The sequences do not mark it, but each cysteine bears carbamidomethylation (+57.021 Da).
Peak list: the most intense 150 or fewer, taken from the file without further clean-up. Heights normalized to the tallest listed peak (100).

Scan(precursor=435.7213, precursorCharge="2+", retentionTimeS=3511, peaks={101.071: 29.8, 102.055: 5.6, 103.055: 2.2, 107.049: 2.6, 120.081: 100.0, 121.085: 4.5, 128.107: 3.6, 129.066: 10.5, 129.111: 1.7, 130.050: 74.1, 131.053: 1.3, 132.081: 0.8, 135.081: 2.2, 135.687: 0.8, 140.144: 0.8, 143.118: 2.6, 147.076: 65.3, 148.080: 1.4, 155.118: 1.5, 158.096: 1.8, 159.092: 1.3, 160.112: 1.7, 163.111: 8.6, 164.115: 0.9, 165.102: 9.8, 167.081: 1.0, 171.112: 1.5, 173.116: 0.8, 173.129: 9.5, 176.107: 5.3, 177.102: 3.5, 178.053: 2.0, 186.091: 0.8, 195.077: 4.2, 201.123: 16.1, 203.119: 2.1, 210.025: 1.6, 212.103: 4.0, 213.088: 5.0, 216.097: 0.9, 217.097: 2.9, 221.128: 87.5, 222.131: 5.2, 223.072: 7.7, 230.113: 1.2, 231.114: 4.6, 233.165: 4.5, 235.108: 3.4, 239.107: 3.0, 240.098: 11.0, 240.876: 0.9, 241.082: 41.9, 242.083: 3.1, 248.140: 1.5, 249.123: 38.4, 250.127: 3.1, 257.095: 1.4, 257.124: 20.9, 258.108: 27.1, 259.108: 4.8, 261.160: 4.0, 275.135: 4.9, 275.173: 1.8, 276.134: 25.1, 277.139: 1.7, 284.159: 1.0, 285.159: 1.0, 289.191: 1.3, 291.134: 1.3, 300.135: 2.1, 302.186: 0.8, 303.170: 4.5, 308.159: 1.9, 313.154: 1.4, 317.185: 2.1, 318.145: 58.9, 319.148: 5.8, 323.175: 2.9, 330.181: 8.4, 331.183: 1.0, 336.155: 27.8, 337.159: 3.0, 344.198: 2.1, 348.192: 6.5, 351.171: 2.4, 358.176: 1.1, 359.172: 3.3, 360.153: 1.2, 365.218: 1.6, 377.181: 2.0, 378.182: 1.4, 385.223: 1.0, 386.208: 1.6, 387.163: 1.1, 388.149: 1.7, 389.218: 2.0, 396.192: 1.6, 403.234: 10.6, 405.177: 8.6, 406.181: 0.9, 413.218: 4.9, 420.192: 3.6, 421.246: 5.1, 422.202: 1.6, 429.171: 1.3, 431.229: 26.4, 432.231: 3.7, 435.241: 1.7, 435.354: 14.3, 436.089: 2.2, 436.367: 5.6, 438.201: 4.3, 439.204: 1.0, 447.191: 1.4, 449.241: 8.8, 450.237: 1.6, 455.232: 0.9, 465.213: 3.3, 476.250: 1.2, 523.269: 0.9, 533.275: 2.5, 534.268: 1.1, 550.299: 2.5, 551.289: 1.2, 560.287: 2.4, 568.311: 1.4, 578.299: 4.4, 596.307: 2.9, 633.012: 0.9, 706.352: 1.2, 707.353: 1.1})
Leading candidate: TFSLFQQ
Match probability: 95%
Close rivals: none close
Molecular formula: C41H59N9O12; Share of listed intensity explained: 74%; Bond coverage: 5 of 6; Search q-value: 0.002; Source protein: Signal transducer and activator of transcription 1-alpha/beta (STAT1, P42224); Location: 305-311; Species: Homo sapiens; Order not shown by the fragments: T1-F2
Peak assignments: 147.076: y(1) +Q; 275.135: y(2) +Q; 422.202: y(3) +F; 249.123: b(2) +TF; 336.155: b(3) +S; 449.241: b(4) +L; 596.307: b(5) +F; 129.066: y(1)-H2O; 130.050: y(1)-NH3; 257.124: y(2)-H2O; 258.108: y(2)-NH3; 405.177: y(3)-NH3; 231.114: b(2)-H2O; 318.145: b(3)-H2O; 431.229: b(4)-H2O; 578.299: b(5)-H2O; 706.352: b(6)-H2O; 221.128: a(2); 308.159: a(3); 421.246: a(4); 568.311: a(5); 173.129: int SL-CO; 201.123: int SL; 217.097: int FS-H2O; 233.165: int LF-CO; 235.108: int FS; 248.140: int FQ-CO; 261.160: int LF; 276.134: int FQ; 330.181: int FSL-H2O; 348.192: int FSL; 389.218: int LFQ; 476.250: int SLFQ; 101.071: Imm-Q; 120.081: Imm-F; 121.085: Imm-F iso1; 131.053: y(1)-NH3 iso1; 148.080: y(1) iso1; 222.131: a(2) iso1; 250.127: b(2) iso1; 259.108: y(2)-NH3 iso1; 277.139: int FQ iso1; 319.148: b(3)-H2O iso1; 331.183: int FSL-H2O iso1; 337.159: b(3) iso1; 406.181: y(3)-NH3 iso1; 432.231: b(4)-H2O iso1; 707.353: b(6)-H2O iso1

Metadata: Cleavage enzyme: trypsin. How were the spectra acquired? On Q Exactive, using HCD.